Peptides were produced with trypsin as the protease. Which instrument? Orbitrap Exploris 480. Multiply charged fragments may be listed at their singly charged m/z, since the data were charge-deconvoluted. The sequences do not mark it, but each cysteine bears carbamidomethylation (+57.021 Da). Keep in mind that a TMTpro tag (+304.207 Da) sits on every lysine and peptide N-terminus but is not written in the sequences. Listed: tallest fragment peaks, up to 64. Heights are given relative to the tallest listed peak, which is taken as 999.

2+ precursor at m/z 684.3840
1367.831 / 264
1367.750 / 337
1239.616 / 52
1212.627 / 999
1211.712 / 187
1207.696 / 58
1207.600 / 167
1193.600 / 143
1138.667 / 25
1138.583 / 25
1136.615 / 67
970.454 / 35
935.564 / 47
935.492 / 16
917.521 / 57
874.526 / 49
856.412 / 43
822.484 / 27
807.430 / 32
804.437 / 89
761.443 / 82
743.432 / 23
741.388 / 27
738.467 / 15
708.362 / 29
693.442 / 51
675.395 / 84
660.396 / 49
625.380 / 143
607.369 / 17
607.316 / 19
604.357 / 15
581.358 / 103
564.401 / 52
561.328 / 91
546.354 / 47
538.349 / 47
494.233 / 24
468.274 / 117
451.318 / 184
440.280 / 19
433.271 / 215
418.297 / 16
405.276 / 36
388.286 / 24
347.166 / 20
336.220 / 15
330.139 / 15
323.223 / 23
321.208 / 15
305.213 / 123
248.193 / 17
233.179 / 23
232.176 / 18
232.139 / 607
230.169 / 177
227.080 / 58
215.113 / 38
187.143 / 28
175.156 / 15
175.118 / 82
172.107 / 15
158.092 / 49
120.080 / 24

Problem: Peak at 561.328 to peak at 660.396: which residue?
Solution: Delta = 99.068; match: valine (V) (residue mass 99.068).

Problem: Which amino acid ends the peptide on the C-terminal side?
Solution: Arginine [R].

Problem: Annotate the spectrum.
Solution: y1 (175.12); y2 (232.14); y3 (347.17); y4 (494.23); y5 (607.32); y6 (708.36); y7 (807.43); y8 (935.49); b1 (433.27); b2 (561.33); b3 (660.40); b4 (761.44); b5 (874.53); b7 (1136.62); y1-NH3 (158.09); y2-NH3 (215.11); y3-NH3 (330.14); b4-H2O (743.43); a1 (405.28); precursor (1367.75); immonium F (120.08); whole tag (305.21)

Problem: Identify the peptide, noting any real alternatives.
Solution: {"QQVTLFDGR": "almost certain, 99%"}

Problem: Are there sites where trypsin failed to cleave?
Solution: No site was missed.

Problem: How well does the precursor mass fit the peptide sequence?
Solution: Theory gives m/z 684.3838; the error is then +0.4 ppm.

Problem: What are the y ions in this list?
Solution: y1, y2, y3, y4, y5, y6, y7 and y8.

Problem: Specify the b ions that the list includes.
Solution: b1, b2, b3, b4, b5 and b7.